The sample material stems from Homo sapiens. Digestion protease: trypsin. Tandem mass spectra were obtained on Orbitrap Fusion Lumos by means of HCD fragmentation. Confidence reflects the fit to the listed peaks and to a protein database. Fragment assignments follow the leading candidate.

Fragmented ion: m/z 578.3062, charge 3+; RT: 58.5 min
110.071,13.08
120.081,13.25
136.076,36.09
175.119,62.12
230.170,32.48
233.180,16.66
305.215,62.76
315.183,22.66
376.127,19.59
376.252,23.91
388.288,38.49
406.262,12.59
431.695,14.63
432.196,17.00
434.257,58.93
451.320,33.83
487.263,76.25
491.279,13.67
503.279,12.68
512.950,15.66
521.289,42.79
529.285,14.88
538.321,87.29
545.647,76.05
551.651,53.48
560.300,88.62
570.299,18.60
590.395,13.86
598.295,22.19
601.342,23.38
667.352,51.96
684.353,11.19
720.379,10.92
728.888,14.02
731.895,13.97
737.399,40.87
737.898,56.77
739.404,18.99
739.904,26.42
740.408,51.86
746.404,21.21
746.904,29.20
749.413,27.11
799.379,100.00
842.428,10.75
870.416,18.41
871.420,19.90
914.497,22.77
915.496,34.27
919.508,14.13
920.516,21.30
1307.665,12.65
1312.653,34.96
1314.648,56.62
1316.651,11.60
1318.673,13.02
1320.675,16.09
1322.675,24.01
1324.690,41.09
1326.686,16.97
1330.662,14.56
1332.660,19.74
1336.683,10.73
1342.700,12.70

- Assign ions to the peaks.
  y1 +R: 175.119
y6^2: 538.321
b1 +(tmtpro)-E: 434.257
b2 +G: 491.279
y2-NH3: 590.395
y8-H3PO4^2: 601.342
b3-H3PO4: 560.300
b6-H3PO4: 842.428
a1: 406.262
p-H3PO4^3: 545.647
cleaved tag: 305.215

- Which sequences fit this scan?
  (tmtpro)-EGS(ph)PANWK(tmtpro)R
Probability correct: 0.99